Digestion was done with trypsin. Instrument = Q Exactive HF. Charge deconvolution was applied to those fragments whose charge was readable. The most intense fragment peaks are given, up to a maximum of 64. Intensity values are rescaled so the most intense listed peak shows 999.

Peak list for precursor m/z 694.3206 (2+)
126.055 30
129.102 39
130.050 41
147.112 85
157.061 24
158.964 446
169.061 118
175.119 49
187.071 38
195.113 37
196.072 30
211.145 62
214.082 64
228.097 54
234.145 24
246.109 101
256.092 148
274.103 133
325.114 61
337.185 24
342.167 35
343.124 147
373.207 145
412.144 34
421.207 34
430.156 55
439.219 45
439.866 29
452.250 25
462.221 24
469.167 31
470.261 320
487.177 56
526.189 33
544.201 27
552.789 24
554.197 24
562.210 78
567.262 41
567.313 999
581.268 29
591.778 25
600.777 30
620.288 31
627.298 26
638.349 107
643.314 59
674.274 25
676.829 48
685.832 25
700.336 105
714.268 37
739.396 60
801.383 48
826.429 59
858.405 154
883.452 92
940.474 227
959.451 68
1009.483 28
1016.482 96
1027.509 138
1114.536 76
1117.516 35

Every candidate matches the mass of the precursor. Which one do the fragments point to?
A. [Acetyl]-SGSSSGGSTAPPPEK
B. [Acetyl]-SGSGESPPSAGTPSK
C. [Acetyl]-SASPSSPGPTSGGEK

Choice A, [Acetyl]-SGSSSGGSTAPPPEK. Per candidate, the matched b and y ions number 15 for A, 6 for B and 2 for C.

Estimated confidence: confident
Ion assignments: {"y1-18": 129.102, "b1": 130.050, "y1": 147.112, "b2-18": 169.061, "b2": 187.071, "internal-PP": 195.113, "a3": 246.109, "b3-18": 256.092, "b3": 274.103, "b4-18": 343.124, "y3": 373.207, "internal-PPPE": 421.207, "b5-18": 430.156, "y4-18": 452.250, "y4": 470.261, "b6-18": 487.177, "b7-18": 544.201, "b7": 562.210, "y5": 567.313, "y6": 638.349, "y7": 739.396, "y8": 826.429, "y9": 883.452, "y10": 940.474, "y11": 1027.509, "y12": 1114.536}